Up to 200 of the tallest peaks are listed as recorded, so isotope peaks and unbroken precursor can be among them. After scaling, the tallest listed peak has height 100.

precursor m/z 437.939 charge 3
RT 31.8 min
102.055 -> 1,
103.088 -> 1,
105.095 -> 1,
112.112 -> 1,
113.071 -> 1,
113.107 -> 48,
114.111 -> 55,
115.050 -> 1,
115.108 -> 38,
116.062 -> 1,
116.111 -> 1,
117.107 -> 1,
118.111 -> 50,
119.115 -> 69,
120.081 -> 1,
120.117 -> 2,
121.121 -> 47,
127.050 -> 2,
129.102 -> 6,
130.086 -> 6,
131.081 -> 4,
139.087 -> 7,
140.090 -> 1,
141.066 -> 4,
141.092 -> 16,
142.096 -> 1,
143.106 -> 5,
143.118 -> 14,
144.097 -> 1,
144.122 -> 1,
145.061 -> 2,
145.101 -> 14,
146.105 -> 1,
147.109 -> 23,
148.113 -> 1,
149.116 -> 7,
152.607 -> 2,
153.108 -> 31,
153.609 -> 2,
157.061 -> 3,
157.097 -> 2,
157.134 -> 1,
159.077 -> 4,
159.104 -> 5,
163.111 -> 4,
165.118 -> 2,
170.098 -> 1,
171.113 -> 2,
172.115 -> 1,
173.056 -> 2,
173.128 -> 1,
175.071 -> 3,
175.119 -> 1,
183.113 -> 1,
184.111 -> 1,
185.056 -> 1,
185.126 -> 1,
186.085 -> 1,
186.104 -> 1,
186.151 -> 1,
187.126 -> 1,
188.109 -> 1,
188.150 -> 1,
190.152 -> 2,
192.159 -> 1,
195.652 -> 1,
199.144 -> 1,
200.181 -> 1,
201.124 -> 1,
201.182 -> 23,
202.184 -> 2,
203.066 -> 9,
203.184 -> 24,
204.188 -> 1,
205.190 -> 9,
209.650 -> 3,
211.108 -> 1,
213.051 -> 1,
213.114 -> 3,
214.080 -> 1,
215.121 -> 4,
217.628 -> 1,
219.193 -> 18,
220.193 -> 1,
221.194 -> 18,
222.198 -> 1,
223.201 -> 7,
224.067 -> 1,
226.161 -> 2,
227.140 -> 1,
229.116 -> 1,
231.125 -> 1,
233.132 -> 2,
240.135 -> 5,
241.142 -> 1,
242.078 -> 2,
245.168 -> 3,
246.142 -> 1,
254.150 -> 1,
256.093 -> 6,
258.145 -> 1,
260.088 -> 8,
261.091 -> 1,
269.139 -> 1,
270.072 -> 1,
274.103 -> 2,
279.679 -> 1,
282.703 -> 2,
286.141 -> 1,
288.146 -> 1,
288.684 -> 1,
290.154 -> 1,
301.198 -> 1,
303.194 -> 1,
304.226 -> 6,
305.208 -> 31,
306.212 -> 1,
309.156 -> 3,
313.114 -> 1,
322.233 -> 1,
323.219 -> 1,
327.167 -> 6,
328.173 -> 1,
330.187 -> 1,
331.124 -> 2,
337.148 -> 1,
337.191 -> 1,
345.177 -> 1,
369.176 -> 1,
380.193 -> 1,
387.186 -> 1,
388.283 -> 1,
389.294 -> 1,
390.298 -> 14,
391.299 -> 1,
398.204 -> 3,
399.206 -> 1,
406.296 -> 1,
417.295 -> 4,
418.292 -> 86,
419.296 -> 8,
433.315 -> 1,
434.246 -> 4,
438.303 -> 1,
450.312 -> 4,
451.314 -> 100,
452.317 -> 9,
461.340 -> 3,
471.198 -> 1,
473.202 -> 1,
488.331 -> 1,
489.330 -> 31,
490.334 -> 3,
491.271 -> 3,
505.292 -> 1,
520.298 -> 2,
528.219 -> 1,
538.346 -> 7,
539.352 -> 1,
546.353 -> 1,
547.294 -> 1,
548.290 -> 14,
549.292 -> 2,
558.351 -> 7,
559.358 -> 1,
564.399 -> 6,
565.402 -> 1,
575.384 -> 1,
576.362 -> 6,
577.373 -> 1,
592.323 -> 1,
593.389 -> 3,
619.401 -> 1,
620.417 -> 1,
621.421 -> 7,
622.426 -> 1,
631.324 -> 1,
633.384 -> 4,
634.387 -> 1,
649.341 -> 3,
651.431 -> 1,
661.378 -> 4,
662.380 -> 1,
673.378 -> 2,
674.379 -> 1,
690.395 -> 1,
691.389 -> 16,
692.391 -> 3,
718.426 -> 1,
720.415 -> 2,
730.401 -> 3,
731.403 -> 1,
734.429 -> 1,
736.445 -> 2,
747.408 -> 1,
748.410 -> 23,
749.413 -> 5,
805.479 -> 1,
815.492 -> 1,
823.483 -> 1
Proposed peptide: (+304.21)-IASDGLK(+304.21) (secure)
Modifications: an iTRAQ 8-plex tag on the N-terminus and an iTRAQ 8-plex tag on K7
Matched intensity: 66%
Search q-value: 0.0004
Neutral mass: 1310.795 Da
Order not fixed by the main ion series: none
Matched peaks: 113.107 (reporter ion), 114.111 (reporter ion), 115.108 (reporter ion), 116.111 (reporter ion), 117.107 (reporter ion), 118.111 (reporter ion), 119.115 (reporter ion), 120.117 (reporter ion), 121.121 (reporter ion), 131.081 (internal-AS-CO), 141.066 (internal-AS-H2O), 143.118 (internal-GL-CO), 144.122 (internal-GL-CO isotope), 145.061 (internal-DG-CO), 159.077 (internal-AS), 171.113 (internal-GL), 172.115 (internal-GL isotope), 173.056 (internal-DG), 175.071 (internal-SD-CO), 185.056 (internal-SD-H2O), 203.066 (internal-SD), 226.161 (y1++), 242.078 (internal-SDG-H2O), 256.093 (internal-ASD-H2O), 260.088 (internal-SDG), 261.091 (internal-SDG isotope), 274.103 (internal-ASD), 282.703 (y2++), 305.208 (cleaved tag), 306.212 (cleaved tag isotope), 331.124 (internal-ASDG), 390.298 (a1+), 391.299 (a1+ isotope), 418.292 (b1+), 419.296 (b1+ isotope), 451.314 (y1+), 452.317 (y1+ isotope), 461.340 (a2+), 489.330 (b2+), 490.334 (b2+ isotope), 558.351 (b3-H2O+), 559.358 (b3-H2O+ isotope), 564.399 (y2+), 565.402 (y2+ isotope), 576.362 (b3+), 621.421 (y3+), 622.426 (y3+ isotope), 673.378 (b4-H2O+), 674.379 (b4-H2O+ isotope), 691.389 (b4+), 692.391 (b4+ isotope), 720.415 (a5+), 730.401 (b5-H2O+), 731.403 (b5-H2O+ isotope), 736.445 (y4+), 748.410 (b5+), 749.413 (b5+ isotope), 823.483 (y5+)

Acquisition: The sample was sourced from Capra hircus. Digest: trypsin. Instrument for these spectra: Q Exactive HF.